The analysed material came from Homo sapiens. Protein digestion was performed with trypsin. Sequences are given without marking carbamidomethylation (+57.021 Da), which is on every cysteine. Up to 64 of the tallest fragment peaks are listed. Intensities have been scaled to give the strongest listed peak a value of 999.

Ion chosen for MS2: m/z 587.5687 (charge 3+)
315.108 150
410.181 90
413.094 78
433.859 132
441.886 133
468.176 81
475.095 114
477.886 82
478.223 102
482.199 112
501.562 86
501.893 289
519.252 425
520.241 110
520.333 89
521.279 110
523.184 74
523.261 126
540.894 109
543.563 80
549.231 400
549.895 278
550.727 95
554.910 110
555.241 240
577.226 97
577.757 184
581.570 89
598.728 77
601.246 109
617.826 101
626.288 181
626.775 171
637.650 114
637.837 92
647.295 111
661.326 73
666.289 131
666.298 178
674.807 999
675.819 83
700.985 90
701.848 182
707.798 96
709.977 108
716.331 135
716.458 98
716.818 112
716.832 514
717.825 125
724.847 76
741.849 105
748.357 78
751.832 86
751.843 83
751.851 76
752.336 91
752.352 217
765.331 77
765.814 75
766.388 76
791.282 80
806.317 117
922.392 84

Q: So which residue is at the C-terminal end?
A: Arginine, i.e. R.

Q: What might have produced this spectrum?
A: CAT[+79.9663]PPRGDFCGGTER
ID confidence: 0.99

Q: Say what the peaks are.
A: {"b3-H3PO4": 315.108, "b3": 413.094, "b8^2": 468.176, "y5": 519.252, "PPRGD internal": 523.261, "precursor-H3PO4^3": 554.910, "y10^2": 577.757, "precursor-H2O^3": 581.570, "b11-H3PO4^2": 601.246, "y11^2": 626.288, "y12-NH3^2": 666.289, "y12^2": 674.807, "y13-H3PO4^2": 716.331, "y14-H3PO4^2": 751.843}

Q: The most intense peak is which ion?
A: m/z 674.807 represents y12^2, namely the last 12 residues (PPRGDFCGGTER), charge 2+.

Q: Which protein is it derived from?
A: Protein Mis18-beta (OIP5, O43482), residues 12 to 26.

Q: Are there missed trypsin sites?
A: Yes: after R6 (1 in all).

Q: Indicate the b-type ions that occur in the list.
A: b3 and b8.